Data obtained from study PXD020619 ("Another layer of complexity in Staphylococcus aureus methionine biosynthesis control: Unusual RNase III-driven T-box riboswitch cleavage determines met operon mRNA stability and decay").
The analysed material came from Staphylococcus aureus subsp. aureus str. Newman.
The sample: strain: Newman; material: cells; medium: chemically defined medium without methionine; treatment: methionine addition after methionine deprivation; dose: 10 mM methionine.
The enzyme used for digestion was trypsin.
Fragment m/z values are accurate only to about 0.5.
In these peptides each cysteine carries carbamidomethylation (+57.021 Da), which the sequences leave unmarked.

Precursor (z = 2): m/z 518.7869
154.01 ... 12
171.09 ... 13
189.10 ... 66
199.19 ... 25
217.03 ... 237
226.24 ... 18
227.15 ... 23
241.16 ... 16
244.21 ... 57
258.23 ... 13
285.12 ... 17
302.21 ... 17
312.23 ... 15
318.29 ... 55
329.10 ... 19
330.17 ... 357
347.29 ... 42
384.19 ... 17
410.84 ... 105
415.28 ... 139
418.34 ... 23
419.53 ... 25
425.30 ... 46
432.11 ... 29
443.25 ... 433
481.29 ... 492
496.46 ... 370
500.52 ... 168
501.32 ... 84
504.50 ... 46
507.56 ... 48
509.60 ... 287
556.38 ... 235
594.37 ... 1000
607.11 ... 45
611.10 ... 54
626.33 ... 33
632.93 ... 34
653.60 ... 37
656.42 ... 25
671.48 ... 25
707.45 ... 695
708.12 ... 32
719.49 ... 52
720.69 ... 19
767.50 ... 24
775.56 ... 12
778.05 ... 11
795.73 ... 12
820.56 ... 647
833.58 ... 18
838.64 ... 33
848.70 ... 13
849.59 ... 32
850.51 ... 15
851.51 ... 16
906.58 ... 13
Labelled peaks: 318.29 is y3 +NGK, 481.29 is y4 +Y, 594.37 is y5 +I, 707.45 is y6 +I, 820.56 is y7 +L, 410.84 is y7²⁺, 217.03 is b2 +SE, 330.17 is b3 +L, 443.25 is b4 +I, 556.38 is b5 +I, 719.49 is b6 +Y, 199.19 is b2-H2O, 425.30 is b4-H2O, 189.10 is a2, 415.28 is a4, 509.60 is p-H2O²⁺
Top hit: SELIIYNGK [very strong]
Chemical formula: C47H77N11O15; Monoisotopic mass: 1035.5601 Da; Matched intensity: 76%; Cleavages seen: 5 of 8; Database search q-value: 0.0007; Protein: N-acetylglucosamine-6-phosphate deacetylase (nagA, A0A0H3K7G5); Location: 2-10; Organism: Staphylococcus aureus; Measured neutral mass: 1035.559 Da